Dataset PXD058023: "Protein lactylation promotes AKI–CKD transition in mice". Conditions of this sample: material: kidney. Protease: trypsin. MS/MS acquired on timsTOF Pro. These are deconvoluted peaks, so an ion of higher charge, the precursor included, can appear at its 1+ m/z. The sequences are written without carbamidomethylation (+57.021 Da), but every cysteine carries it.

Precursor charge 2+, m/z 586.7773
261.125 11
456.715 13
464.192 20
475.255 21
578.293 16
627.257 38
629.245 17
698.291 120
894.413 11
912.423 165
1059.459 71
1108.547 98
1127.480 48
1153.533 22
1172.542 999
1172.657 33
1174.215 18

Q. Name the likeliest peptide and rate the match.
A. LM[Oxidation]K[hydroxyisobutyryl]AYCER, high

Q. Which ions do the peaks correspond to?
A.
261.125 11 b2
456.715 13 y6²⁺
464.192 20 y3
475.255 21 b3
578.293 16 unknown
627.257 38 y4
629.245 17 unknown
698.291 120 y5
894.413 11 y6-H2O
912.423 165 y6
1059.459 71 y7
1108.547 98 unknown
1127.480 48 unknown
1153.533 22 unknown
1172.542 999 parent
1172.657 33 unknown
1174.215 18 unknown

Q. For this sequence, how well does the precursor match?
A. Computed m/z 586.7756, giving +3.0 ppm error.

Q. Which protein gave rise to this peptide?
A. Small ubiquitin-related modifier 3 (Sumo3, Q9Z172), residues 42 to 49 (shared; other genes: 2).

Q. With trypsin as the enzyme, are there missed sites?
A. None.